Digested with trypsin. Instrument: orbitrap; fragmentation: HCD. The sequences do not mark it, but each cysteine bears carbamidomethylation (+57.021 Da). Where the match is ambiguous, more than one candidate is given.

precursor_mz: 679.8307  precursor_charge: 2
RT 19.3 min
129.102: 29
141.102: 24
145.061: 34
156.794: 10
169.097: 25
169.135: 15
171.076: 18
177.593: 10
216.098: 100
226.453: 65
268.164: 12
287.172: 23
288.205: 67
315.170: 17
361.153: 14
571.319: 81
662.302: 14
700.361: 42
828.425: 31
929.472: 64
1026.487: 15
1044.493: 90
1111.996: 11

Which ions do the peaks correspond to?
288.21 = y2, 571.32 = y5, 700.36 = y6, 828.43 = y7, 929.47 = y8, 1044.49 = y9, 145.06 = b2, 216.10 = b3, 315.17 = b4, 1026.49 = y9-H2O, 287.17 = a4, 141.10 = internal PA-CO, 169.10 = internal PA

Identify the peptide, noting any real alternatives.
SGAVDTQEPADLR [99%]